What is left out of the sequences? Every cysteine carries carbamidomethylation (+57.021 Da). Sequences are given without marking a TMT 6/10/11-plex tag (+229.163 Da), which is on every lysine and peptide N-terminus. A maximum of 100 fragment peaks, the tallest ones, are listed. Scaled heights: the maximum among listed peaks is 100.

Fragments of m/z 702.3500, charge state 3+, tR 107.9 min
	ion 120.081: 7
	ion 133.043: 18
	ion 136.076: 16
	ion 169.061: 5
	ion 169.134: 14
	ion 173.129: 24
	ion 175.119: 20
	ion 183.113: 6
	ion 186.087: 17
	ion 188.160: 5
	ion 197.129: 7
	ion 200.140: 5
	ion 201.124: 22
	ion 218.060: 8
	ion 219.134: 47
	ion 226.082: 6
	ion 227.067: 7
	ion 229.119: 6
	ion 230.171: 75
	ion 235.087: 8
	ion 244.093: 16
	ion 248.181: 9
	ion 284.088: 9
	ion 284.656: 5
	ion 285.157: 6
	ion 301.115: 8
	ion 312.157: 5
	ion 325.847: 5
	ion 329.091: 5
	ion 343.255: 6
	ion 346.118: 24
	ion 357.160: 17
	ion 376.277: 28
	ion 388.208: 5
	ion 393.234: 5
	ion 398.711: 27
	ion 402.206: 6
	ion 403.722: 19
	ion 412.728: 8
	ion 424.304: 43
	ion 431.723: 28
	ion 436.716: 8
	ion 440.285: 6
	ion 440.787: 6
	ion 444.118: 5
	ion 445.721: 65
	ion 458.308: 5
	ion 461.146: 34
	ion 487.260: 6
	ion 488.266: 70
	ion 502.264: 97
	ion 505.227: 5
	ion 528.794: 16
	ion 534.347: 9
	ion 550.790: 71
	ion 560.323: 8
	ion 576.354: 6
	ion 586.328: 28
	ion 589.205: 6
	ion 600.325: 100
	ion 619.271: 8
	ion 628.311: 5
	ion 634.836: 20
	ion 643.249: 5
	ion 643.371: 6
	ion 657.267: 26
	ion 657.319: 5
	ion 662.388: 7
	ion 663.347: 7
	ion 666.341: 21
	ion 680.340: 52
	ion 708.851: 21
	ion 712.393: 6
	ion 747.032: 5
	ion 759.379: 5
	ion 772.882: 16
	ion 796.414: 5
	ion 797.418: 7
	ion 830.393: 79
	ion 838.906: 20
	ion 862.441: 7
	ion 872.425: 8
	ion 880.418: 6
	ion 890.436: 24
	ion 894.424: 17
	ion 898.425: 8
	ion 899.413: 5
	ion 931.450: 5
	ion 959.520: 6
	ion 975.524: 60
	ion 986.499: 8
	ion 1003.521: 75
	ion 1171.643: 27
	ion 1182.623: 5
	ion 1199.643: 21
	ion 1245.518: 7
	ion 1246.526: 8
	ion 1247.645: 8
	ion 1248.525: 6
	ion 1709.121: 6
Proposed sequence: RQECSIPVCGQDQVTV
Confidence: 99%
Calculated mass: 2104.0244 Da; Mass error: +1.8 ppm; Bond coverage: 12 of 15; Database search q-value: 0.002; From protein: Prothrombin (F2, P00734); Protein positions: 178-193; Residues the ladder does not order: R1-E3, T15-V16
Peak assignments: 133.04 (immonium C(cam)), 169.13 (int PV-CO), 186.09 (int GQ), 197.13 (int PV), 201.12 (y2-H2O+), 218.06 (int CG), 219.13 (y2+), 230.17 (tag ion), 244.09 (int QD), 301.12 (int GQD), 346.12 (int CGQ), 357.16 (int PVC), 402.21 (b4++), 436.72 (b5-H2O++), 445.72 (b5++), 461.15 (int CGQD), 502.26 (b6++), 550.79 (b7++), 600.33 (b8++), 643.37 (b3+), 657.27 (int PVCGQD), 680.34 (b9++), 708.85 (b10++), 772.88 (b11++), 830.39 (b12++), 862.44 (a5+), 872.43 (b5-H2O+), 890.44 (b5+), 894.42 (b13++), 975.52 (a6+), 986.50 (b6-NH3+), 1003.52 (b6+), 1171.64 (a8+), 1182.62 (b8-NH3+), 1199.64 (b8+)

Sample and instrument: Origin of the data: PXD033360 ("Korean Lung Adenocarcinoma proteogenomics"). This sample is of Homo sapiens origin. Recorded for this sample: material: lung tissue; clinical group: never-smoker lung adenocarcinoma without EGFR or ALK alteration; extract: tryptic peptides, high-pH reversed-phase fraction, global proteome; fraction: 12. Protease: trypsin. Instrument: Q Exactive, HCD.